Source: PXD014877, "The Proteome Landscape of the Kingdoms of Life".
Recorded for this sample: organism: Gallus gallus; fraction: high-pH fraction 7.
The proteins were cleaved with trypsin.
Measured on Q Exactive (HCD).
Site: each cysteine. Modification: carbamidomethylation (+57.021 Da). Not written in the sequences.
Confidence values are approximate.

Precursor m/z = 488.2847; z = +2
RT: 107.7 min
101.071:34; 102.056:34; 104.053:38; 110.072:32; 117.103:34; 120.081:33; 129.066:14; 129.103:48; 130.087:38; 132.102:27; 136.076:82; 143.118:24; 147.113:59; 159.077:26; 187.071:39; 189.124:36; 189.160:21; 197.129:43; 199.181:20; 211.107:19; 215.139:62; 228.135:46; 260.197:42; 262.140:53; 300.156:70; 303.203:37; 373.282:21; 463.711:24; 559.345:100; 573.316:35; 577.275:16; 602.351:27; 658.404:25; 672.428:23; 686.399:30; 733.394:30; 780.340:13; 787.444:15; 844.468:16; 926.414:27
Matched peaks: y1 +L (132.102) | y2 +G (189.124) | y6 (559.345) | b5 (573.316) | b6 +I (686.399) | b7 +T (787.444) | b8 +G (844.468) | a6 (658.404) | imm. Y (136.076)
Candidate: RPYGVITGL
Assignment confidence: 0.98
Precursor mass error: -0.1 ppm
Intensity explained: 26%
Backbone bonds with an ion: 5 of 8
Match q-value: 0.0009
Order taken from the database: R1-Y3, G4-V5